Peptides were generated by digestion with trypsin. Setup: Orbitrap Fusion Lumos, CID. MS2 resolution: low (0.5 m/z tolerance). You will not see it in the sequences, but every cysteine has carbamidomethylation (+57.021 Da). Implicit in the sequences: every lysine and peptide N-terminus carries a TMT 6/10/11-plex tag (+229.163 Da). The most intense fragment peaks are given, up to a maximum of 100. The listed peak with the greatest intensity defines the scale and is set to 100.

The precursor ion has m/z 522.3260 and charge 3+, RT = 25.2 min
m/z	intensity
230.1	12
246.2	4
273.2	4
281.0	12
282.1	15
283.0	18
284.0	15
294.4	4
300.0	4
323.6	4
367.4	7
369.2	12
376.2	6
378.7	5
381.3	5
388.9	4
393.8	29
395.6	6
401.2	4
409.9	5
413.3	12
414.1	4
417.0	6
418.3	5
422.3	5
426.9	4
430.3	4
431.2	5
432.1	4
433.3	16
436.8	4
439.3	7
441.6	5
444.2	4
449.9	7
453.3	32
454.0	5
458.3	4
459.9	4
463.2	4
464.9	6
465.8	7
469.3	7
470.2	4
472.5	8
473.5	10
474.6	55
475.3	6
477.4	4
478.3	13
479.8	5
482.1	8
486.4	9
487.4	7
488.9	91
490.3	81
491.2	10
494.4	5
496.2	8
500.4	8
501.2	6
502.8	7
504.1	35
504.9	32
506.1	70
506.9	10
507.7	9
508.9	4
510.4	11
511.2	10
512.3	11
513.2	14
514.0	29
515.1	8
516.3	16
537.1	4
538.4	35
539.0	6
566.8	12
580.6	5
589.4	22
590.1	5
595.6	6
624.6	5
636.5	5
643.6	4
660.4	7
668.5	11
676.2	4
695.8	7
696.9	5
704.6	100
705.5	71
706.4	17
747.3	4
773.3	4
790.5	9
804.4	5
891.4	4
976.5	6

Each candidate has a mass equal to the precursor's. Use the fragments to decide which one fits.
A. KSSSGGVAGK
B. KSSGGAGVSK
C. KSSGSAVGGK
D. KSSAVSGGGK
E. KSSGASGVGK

C
Matches (b and y ions) = 13 for A, 12 for B, 17 for C, 12 for D and 15 for E.

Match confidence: near certain, 99%
Peak assignments:
376.2 → y1
393.8 → y7-H2O++
433.3 → y2
453.3 → b5++
488.9 → b6++
490.3 → y3
491.2 → y3 iso1
516.3 → prec-H2O+++
538.4 → b7++
566.8 → b8++
589.4 → y4
660.4 → y5
790.5 → a4
804.4 → y7
976.5 → b6